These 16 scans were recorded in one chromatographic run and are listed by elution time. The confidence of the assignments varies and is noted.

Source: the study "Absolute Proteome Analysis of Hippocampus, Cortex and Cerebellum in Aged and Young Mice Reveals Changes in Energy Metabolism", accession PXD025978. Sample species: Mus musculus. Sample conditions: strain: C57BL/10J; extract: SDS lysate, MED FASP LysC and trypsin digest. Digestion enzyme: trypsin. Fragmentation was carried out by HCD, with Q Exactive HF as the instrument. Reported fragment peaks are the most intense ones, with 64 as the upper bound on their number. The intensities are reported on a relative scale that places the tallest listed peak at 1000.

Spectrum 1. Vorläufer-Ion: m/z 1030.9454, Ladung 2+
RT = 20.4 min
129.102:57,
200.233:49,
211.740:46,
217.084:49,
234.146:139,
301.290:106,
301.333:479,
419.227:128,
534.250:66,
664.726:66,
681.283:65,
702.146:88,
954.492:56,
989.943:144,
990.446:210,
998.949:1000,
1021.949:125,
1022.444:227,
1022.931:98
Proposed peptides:
1. ESTTSEQSARMTAM[Oxidation]DNASK, 45%
2. ESTTSEQSARM[Oxidation]TAMDNASK, 45%
Peak labels (top candidate): 129.102 -> y1-H2O, 217.084 -> b2, 234.146 -> y2, 419.227 -> y4, 534.250 -> y5, 681.283 -> y6, 998.949 -> precursor-CH4SO^2, 1021.949 -> precursor-H2O^2, 1022.444 -> precursor-NH3^2

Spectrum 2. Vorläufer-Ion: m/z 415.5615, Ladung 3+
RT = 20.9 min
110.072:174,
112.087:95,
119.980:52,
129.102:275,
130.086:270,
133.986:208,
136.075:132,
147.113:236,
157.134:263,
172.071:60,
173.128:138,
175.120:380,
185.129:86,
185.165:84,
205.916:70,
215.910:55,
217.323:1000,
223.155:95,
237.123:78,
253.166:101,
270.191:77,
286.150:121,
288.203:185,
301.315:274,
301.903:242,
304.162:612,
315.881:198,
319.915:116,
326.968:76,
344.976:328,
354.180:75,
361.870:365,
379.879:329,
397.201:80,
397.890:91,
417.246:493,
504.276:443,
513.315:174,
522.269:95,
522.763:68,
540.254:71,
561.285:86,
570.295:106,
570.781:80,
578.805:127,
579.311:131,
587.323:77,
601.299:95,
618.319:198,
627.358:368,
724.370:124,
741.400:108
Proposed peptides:
1. ALRATNNSLER, 99%
Formula: C50H89N19O18; Precursor mass error: -0.5 ppm
Peak labels: 112.087 -> Imm-R-NH3, 157.134 -> a2, 175.120 -> y1, 185.129 -> b2, 286.150 -> y2-H2O, 304.162 -> y2, 417.246 -> y3, 504.276 -> y4, 513.315 -> b5, 522.269 -> y9-NH3^2, 578.805 -> y10-NH3^2, 579.311 -> y10-NH3^2 13C, 587.323 -> y10^2, 601.299 -> y5-NH3, 618.319 -> y5, 627.358 -> b6, 724.370 -> b7-NH3, 741.400 -> b7

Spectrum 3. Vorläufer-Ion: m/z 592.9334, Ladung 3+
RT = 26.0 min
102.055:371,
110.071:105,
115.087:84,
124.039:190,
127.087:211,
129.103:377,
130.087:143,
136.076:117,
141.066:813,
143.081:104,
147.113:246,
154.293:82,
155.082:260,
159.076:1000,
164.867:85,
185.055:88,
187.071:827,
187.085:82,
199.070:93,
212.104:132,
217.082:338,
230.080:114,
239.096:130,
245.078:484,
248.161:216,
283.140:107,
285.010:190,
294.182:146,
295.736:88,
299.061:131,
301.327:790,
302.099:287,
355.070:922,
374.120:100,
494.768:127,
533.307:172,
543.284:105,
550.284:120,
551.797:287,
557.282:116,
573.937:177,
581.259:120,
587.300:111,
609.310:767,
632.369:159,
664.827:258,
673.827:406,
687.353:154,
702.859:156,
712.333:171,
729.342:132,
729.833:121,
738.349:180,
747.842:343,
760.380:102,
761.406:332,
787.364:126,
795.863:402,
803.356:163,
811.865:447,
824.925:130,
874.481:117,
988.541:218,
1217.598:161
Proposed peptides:
1. GEDEEDNNLEVRETK, 99%
Formula: C70H113N21O33; Precursor mass error: -1.5 ppm
Peak labels: 102.055 -> Imm-E, 129.103 -> y1-H2O, 130.087 -> y1-NH3, 147.113 -> y1, 159.076 -> a2, 187.071 -> b2, 217.082 -> int ED-CO, 245.078 -> int ED, 248.161 -> y2, 302.099 -> b3, 374.120 -> int EDE, 494.768 -> y8^2, 533.307 -> y4, 543.284 -> y9-NH3^2, 551.797 -> y9^2, 609.310 -> y10^2, 632.369 -> y5, 664.827 -> y11-H2O^2, 673.827 -> y11^2, 729.342 -> y12-H2O^2, 729.833 -> y12-NH3^2, 738.349 -> y12^2, 761.406 -> y6, 787.364 -> y13-NH3^2, 795.863 -> y13^2, 988.541 -> y8, 1217.598 -> y10

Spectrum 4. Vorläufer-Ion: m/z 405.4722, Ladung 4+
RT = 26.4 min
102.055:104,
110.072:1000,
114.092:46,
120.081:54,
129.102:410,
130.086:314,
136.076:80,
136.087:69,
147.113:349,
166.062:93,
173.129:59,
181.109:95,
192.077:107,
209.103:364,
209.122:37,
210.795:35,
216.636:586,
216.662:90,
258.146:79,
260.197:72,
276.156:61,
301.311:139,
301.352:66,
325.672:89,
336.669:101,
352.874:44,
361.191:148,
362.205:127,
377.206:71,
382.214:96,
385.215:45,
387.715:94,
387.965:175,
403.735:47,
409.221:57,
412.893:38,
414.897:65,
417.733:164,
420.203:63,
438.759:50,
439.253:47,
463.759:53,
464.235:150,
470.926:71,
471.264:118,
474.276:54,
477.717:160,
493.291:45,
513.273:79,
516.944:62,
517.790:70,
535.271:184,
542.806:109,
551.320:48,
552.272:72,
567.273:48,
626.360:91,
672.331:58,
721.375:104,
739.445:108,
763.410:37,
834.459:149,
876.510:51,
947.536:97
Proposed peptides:
1. AHIRQDLIHASTEK, 99%
Formula: C69H115N23O22; Precursor mass error: +0.6 ppm
Peak labels: 102.055 -> Imm-E, 110.072 -> Imm-H, 129.102 -> y1-H2O, 130.086 -> y1-NH3, 147.113 -> y1, 181.109 -> a2, 209.103 -> b2, 258.146 -> y2-H2O, 276.156 -> y2, 336.669 -> y6^2, 361.191 -> b6^2, 362.205 -> b9^3, 377.206 -> y3, 387.715 -> y13^4, 387.965 -> y13^4 13C, 409.221 -> b7-NH3^2, 414.897 -> b11^3, 417.733 -> b7^2, 464.235 -> y4, 470.926 -> y12^3, 471.264 -> y12^3 13C, 474.276 -> b8^2, 535.271 -> y5, 542.806 -> b9^2, 672.331 -> y6, 721.375 -> b6, 834.459 -> b7, 947.536 -> b8

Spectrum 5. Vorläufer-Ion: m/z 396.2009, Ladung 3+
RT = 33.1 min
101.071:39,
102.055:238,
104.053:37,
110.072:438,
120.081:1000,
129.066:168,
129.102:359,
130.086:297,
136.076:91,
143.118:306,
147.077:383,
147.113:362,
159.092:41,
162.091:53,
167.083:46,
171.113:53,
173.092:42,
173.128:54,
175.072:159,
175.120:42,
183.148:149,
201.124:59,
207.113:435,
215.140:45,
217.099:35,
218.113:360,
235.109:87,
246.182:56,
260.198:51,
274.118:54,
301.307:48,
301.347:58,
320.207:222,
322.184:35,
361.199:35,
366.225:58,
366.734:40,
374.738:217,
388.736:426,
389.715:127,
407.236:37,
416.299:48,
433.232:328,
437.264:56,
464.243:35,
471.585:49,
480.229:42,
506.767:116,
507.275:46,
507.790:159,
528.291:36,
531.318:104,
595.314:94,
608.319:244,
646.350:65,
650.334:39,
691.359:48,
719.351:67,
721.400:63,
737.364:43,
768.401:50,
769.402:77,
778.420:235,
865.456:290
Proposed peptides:
1. SSFSGISRSMK, 99%
Formula: C49H83N15O17S; Precursor mass error: -0.3 ppm
Peak labels: 104.053 -> Imm-M, 120.081 -> Imm-F, 129.102 -> y1-H2O, 130.086 -> y1-NH3, 143.118 -> int GI-CO, 147.077 -> a2, 147.113 -> y1, 171.113 -> int GI, 173.128 -> int IS-CO, 175.072 -> b2, 201.124 -> int IS, 207.113 -> int SF-CO, 217.099 -> int SF-H2O, 235.109 -> int SF, 361.199 -> y6^2, 389.715 -> y7^2, 433.232 -> y8^2, 506.767 -> y9^2, 608.319 -> y5, 721.400 -> y6, 778.420 -> y7, 865.456 -> y8

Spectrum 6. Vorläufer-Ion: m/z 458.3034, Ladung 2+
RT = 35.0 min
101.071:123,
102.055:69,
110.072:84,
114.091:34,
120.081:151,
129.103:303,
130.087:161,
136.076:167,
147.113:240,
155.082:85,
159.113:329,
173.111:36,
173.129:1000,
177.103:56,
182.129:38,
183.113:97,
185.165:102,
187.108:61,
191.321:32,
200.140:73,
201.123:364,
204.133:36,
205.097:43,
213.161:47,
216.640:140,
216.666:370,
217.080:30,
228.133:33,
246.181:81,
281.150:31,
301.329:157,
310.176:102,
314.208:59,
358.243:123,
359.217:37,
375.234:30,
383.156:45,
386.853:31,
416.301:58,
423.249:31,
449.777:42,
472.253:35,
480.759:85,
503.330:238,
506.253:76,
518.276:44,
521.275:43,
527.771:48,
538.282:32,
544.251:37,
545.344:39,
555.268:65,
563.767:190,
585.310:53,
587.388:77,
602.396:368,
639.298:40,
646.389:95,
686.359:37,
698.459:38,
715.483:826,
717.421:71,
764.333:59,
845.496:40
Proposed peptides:
1. TVLVSRLK, 99%
Formula: C41H78N12O11; Precursor mass error: +1.0 ppm
Peak labels: 129.103 -> y1-H2O, 130.087 -> y1-NH3, 147.113 -> y1, 159.113 -> int VS-CO, 173.129 -> a2, 183.113 -> b2-H2O, 185.165 -> int VL-CO, 187.108 -> int VS, 201.123 -> b2, 213.161 -> int VL, 314.208 -> b3, 358.243 -> y6^2, 416.301 -> y3, 503.330 -> y4, 602.396 -> y5, 698.459 -> y6-NH3, 715.483 -> y6

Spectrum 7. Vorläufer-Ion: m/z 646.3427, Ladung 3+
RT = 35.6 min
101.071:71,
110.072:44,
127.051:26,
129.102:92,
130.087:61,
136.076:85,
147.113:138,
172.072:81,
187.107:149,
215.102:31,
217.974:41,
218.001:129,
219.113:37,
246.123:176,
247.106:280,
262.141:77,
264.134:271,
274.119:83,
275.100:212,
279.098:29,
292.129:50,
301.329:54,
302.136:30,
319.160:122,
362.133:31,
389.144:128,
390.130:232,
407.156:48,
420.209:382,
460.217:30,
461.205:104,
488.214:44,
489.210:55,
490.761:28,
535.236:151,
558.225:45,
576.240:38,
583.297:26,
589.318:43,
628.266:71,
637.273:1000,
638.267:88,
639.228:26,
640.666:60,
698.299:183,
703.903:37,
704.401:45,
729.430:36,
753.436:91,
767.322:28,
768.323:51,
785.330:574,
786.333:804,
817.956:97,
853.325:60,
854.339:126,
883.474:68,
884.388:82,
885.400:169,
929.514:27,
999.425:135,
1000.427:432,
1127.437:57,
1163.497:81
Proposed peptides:
1. GNMEVARIHAENAIRQK, 90%
Formula: C80H137N29O25S; Precursor mass error: +0.1 ppm
Peak labels: 101.071 -> Imm-Q, 110.072 -> Imm-H, 129.102 -> y1-H2O, 130.087 -> y1-NH3, 147.113 -> y1, 172.072 -> b2, 589.318 -> y15^3, 640.666 -> precursor-NH3^3, 703.903 -> y12^2, 704.401 -> y12^2 13C, 729.430 -> y6, 753.436 -> y13^2, 817.956 -> y14^2, 883.474 -> y15^2, 929.514 -> y8
Another precursor seems to contribute: QYDVSYDTGDK (2+), giving 262.141 -> y2, 292.129 -> b2, 319.160 -> y3, 407.156 -> b3, 420.209 -> y4, 535.236 -> y5, 698.299 -> y6, 785.330 -> y7, 999.425 -> y9

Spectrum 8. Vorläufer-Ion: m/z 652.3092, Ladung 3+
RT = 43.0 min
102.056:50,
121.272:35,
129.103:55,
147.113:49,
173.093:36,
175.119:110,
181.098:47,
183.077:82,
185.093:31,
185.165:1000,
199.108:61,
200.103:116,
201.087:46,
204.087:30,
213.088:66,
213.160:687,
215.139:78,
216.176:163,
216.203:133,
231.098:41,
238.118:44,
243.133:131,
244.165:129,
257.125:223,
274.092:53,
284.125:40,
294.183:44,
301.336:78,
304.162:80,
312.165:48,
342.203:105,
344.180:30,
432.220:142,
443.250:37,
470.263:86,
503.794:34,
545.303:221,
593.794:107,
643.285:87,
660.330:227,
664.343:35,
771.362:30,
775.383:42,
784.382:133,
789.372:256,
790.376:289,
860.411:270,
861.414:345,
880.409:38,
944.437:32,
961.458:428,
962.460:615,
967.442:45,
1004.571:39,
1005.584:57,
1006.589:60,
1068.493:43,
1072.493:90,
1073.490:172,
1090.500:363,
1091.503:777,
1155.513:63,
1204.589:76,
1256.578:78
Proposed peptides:
1. AQGMPTLTSTSSEGHPEPK, 90%
Formula: C81H131N23O31S; Precursor mass error: -2.3 ppm
Peak labels: 102.056 -> Imm-E, 129.103 -> y1-H2O, 147.113 -> y1, 183.077 -> b2-NH3, 200.103 -> b2, 244.165 -> y2, 257.125 -> b3, 304.162 -> y5^2, 470.263 -> y4, 664.343 -> y6, 775.383 -> y7-H2O, 784.382 -> y15^2, 880.409 -> y8, 967.442 -> y9, 1068.493 -> y10, 1155.513 -> y11, 1256.578 -> y12

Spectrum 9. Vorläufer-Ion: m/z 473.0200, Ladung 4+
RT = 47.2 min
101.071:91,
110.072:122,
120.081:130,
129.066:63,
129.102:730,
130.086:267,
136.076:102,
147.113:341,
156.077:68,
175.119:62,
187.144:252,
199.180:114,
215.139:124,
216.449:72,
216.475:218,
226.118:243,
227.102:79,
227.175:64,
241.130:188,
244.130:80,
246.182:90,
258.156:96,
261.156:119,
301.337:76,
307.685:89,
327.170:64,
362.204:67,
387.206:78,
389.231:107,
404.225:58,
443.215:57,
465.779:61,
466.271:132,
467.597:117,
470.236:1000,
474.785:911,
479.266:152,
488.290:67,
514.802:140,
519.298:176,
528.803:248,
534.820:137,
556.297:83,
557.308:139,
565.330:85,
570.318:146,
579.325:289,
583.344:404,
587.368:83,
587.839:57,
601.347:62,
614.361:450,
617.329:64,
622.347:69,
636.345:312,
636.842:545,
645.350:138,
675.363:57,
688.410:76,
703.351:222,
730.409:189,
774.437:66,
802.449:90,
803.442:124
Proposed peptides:
1. IIEEAPAPGINPEVRRK, 90%
Formula: C83H141N25O25; Precursor mass error: -1.1 ppm
Peak labels: 129.102 -> y1-H2O, 130.086 -> y1-NH3, 147.113 -> y1, 199.180 -> a2, 227.175 -> b2, 389.231 -> y10^3, 534.820 -> y9^2, 556.297 -> b5, 583.344 -> y10^2

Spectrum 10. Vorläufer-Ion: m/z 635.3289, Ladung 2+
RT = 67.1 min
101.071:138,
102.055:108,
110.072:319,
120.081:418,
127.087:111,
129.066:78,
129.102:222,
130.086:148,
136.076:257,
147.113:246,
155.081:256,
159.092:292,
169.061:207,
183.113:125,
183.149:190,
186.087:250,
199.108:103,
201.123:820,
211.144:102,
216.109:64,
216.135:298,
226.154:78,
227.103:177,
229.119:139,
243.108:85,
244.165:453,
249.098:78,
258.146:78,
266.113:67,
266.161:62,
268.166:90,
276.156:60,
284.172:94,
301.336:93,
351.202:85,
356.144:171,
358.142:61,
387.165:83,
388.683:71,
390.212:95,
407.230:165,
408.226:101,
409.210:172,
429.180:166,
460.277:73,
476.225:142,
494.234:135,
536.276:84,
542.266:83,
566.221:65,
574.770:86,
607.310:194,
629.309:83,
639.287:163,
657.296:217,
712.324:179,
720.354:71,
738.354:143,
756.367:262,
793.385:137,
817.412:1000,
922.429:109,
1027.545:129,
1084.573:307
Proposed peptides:
1. GQGPLPMEAIEK, 99%
Formula: C55H92N14O18S; Precursor mass error: -0.2 ppm
Peak labels: 101.071 -> Imm-Q, 102.055 -> Imm-E, 129.102 -> y1-H2O, 130.086 -> y1-NH3, 147.113 -> y1, 169.061 -> b2-NH3, 186.087 -> b2, 243.108 -> b3, 258.146 -> y2-H2O, 268.166 -> int GPL, 276.156 -> y2, 358.142 -> int PME, 409.210 -> y7^2, 429.180 -> int PMEA, 460.277 -> y4, 542.266 -> int PMEAI, 720.354 -> y6, 817.412 -> y7, 1027.545 -> y9, 1084.573 -> y10

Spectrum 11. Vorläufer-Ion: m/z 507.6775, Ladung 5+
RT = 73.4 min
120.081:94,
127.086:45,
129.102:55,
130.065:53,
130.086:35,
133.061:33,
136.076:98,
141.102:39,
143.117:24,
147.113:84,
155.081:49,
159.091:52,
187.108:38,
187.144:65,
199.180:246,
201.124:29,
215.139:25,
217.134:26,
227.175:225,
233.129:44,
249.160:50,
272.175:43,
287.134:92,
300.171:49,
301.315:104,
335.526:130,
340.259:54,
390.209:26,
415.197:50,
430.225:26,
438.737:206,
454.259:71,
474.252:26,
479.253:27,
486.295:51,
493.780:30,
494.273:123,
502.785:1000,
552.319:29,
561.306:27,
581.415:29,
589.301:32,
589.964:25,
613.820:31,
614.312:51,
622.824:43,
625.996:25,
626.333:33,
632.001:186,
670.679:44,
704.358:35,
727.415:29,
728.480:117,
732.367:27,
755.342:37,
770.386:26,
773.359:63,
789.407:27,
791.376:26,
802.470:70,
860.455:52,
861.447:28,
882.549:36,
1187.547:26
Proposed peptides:
1. LILWDPDRYGTTVPYTSRRPK, 90%
Formula: C116H180N32O32; Precursor mass error: +2.7 ppm
Peak labels: 129.102 -> y1-H2O, 130.086 -> y1-NH3, 136.076 -> Imm-Y, 147.113 -> y1, 159.091 -> Imm-W, 199.180 -> a2, 201.124 -> int TV, 215.139 -> y5^3, 227.175 -> b2, 272.175 -> int LW-CO, 300.171 -> int LW, 335.526 -> y8^3, 340.259 -> b3, 415.197 -> int LWD, 454.259 -> y7^2, 493.780 -> y8-H2O^2, 494.273 -> y8-NH3^2, 502.785 -> y8^2, 552.319 -> y9^2, 561.306 -> y14^3, 632.001 -> y16^3, 727.415 -> y6-NH3, 732.367 -> y18^3

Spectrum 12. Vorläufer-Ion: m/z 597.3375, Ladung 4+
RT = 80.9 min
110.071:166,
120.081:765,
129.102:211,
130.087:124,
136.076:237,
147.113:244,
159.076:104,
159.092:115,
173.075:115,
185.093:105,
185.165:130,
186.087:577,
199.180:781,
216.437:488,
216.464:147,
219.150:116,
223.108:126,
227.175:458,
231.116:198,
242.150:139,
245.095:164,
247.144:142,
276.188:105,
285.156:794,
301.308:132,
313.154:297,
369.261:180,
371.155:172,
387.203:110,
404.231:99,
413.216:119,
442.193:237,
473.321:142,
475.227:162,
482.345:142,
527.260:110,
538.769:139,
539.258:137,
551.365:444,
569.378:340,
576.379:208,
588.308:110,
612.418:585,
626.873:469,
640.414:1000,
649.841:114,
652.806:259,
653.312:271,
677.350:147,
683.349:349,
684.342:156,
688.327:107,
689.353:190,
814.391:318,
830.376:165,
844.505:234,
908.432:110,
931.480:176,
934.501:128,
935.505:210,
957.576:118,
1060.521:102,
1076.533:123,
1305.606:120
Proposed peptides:
1. LLIQVGHEPM[Oxidation]PPTLGTNVLGRK, 90%
Formula: C106H180N30O30S; Precursor mass error: +0.3 ppm
Peak labels: 110.071 -> Imm-H, 129.102 -> y1-H2O, 130.087 -> y1-NH3, 147.113 -> y1, 199.180 -> a2, 227.175 -> b2, 473.321 -> y4, 588.308 -> y16^3, 626.873 -> y12^2, 844.505 -> y8, 957.576 -> y9

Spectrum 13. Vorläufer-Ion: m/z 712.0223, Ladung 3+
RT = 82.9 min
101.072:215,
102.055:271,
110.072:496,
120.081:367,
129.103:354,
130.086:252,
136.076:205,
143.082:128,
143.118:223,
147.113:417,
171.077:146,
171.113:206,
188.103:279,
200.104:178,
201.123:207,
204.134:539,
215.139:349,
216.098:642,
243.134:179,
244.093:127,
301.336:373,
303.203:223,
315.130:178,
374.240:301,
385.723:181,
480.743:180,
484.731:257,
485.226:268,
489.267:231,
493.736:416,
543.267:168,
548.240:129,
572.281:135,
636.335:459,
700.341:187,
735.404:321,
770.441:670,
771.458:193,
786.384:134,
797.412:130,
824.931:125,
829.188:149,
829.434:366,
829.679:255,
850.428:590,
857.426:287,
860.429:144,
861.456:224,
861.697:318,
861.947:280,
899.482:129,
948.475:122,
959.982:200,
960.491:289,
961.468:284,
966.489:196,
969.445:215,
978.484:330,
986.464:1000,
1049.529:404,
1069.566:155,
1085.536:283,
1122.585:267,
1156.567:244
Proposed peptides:
1. NTAQGRSAAEVAQDVFDAVGK, 99%
Formula: C89H144N28O33; Precursor mass error: +0.0 ppm
Peak labels: 101.072 -> Imm-Q, 102.055 -> Imm-E, 120.081 -> Imm-F, 129.103 -> y1-H2O, 130.086 -> y1-NH3, 143.082 -> int AA, 143.118 -> int VA-CO, 147.113 -> y1, 171.113 -> int VA, 188.103 -> a2, 200.104 -> int AQ, 204.134 -> y2, 216.098 -> b2, 244.093 -> int QD, 303.203 -> y3, 315.130 -> int AQD, 374.240 -> y4, 480.743 -> y9-H2O^2, 484.731 -> b10-H2O^2, 485.226 -> b10-NH3^2, 489.267 -> y5, 493.736 -> b10^2, 543.267 -> b11^2, 636.335 -> y6, 700.341 -> b14^2, 735.404 -> y7, 786.384 -> b8, 850.428 -> y8, 857.426 -> b9, 860.429 -> y17^2, 959.982 -> y19^2, 960.491 -> y9-H2O, 961.468 -> y9-NH3, 969.445 -> b10-NH3, 978.484 -> y9, 986.464 -> b10, 1049.529 -> y10, 1085.536 -> b11, 1156.567 -> b12

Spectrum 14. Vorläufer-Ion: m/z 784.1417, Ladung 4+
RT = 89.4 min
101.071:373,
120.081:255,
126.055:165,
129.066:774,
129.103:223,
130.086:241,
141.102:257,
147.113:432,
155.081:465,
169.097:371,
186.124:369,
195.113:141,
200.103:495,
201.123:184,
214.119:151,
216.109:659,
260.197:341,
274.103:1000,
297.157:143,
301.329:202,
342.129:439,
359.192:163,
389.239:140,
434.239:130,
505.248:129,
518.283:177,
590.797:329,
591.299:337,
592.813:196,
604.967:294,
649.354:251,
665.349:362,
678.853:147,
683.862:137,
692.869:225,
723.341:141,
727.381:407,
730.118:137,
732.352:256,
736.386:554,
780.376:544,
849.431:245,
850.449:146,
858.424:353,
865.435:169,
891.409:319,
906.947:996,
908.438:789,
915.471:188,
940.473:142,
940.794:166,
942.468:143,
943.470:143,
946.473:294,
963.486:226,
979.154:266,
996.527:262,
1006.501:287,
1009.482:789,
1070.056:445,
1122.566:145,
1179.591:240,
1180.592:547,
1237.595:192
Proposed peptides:
1. GAAPPPAASGHRELALSSPEDLTQDFEELK, 90%
Formula: C136H213N37O48; Precursor mass error: +0.4 ppm
Peak labels: 101.071 -> a2, 120.081 -> Imm-F, 129.066 -> b2, 129.103 -> y1-H2O, 130.086 -> y1-NH3, 141.102 -> int AP-CO, 147.113 -> y1, 169.097 -> int AP, 195.113 -> int PP, 200.103 -> b3, 201.123 -> int LS, 260.197 -> y2, 297.157 -> b4, 342.129 -> int PED, 359.192 -> int ALSS, 389.239 -> y3, 434.239 -> int PPPAA, 505.248 -> y8^2, 518.283 -> y4, 591.299 -> b13-H2O^2, 665.349 -> y5, 723.341 -> y12-H2O^2, 732.352 -> y12^2, 780.376 -> y6, 891.409 -> y7-NH3, 908.438 -> y7, 940.473 -> b20-NH3^2, 946.473 -> y26^3, 1006.501 -> b21^2, 1009.482 -> y8, 1122.566 -> y9, 1237.595 -> y10

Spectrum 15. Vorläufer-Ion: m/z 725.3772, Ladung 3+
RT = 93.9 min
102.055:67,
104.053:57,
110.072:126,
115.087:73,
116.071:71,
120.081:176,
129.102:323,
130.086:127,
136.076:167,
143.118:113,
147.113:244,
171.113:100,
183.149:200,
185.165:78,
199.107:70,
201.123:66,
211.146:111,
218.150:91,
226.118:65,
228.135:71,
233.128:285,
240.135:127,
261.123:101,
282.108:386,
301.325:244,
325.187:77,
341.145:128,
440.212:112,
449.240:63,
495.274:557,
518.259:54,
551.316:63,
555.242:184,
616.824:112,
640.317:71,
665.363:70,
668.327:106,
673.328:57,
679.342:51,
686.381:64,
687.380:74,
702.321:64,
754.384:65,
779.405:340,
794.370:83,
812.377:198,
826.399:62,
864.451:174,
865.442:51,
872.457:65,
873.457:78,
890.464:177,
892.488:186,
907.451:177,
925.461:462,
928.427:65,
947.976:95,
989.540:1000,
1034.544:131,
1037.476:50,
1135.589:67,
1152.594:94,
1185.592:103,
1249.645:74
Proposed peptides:
1. EKPQDVDLPYPLNNFSVAK, 99%
Formula: C99H152N24O31; Precursor mass error: +1.9 ppm
Peak labels: 102.055 -> a1, 120.081 -> Imm-F, 129.102 -> y1-H2O, 130.086 -> y1-NH3, 136.076 -> Imm-Y, 143.118 -> int VA-CO, 147.113 -> y1, 171.113 -> int VA, 183.149 -> int LP-CO, 201.123 -> y2-NH3, 211.146 -> int LP, 218.150 -> y2, 226.118 -> int PQ, 228.135 -> int LN, 233.128 -> b4-H2O^2, 240.135 -> b2-H2O, 261.123 -> int PY, 325.187 -> int PLN, 341.145 -> int PQD, 440.212 -> int PQDV, 495.274 -> y9^2, 551.316 -> y5, 555.242 -> int PQDVD, 616.824 -> y11-NH3^2, 665.363 -> y6, 668.327 -> int PQDVDL, 673.328 -> int PLNNFS, 679.342 -> b6-H2O, 779.405 -> y7, 794.370 -> b7-H2O, 812.377 -> b7, 892.488 -> y8, 907.451 -> b8-H2O, 925.461 -> b8, 989.540 -> y9, 1152.594 -> y10

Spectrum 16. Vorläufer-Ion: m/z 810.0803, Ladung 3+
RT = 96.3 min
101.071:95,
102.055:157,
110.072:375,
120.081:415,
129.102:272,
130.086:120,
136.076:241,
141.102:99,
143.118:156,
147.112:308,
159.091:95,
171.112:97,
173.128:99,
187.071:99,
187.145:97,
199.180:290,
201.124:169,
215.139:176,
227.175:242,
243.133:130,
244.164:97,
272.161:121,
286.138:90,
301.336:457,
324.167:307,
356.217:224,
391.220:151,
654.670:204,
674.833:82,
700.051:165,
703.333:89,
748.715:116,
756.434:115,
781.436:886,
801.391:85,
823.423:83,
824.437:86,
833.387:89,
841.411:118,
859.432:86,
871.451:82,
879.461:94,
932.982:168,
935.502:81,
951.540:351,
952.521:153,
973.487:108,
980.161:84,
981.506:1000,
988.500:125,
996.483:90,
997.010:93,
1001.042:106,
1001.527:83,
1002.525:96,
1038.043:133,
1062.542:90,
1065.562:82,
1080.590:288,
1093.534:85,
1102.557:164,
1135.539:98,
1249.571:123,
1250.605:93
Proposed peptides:
1. SVHITFSSFENVEGLPAFRYK, 90%
Formula: C113H166N28O32; Precursor mass error: -1.3 ppm
Peak labels: 102.055 -> Imm-E, 110.072 -> Imm-H, 120.081 -> Imm-F, 129.102 -> y1-H2O, 130.086 -> y1-NH3, 136.076 -> Imm-Y, 147.112 -> y1, 286.138 -> int VEG, 324.167 -> b3, 391.220 -> y6^2, 674.833 -> b12^2, 781.436 -> y6, 841.411 -> b8-H2O, 859.432 -> b8, 951.540 -> y8, 988.500 -> b9-H2O, 996.483 -> y17^2, 1080.590 -> y9, 1135.539 -> b10, 1249.571 -> b11